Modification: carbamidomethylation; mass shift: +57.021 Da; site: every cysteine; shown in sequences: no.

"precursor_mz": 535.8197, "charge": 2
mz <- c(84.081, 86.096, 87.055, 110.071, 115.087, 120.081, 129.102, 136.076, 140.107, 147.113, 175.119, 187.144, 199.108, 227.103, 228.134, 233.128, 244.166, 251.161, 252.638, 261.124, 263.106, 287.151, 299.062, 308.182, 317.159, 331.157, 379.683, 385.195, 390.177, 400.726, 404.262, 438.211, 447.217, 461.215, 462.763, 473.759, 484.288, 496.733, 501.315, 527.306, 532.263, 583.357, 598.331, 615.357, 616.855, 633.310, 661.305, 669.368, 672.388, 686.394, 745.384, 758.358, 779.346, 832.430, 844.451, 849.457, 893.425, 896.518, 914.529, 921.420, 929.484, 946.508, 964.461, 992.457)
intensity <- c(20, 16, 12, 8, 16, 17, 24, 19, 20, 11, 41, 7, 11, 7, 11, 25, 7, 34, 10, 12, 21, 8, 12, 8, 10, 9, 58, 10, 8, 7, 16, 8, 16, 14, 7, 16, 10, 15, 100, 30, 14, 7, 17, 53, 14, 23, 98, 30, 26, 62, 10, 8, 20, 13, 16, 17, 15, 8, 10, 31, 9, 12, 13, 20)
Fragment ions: 175.119 y1 +R; 914.529 y7; 583.357 b5; 896.518 b7 +K[+56.0262]E; 527.306 precursor-17^2+; 86.096 immonium L/I
Candidate sequences:
1. RLLAEK[+56.0262]ER [0.40]
2. something else [0.60]
Neutral mass: 1069.625 Da

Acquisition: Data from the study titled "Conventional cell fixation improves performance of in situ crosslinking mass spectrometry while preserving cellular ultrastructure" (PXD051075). Species in the dataset: Escherichia coli and Homo sapiens. Sample conditions: strain: A549; material: cells; treatment: 4% formaldehyde fixation; dose: 1 mM labeling reagent; time: 30 min labeling; medium: Ham's F-12K with 10% FBS. The peptides result from digestion with trypsin. The instrument was Orbitrap Eclipse, and the fragmentation method was HCD.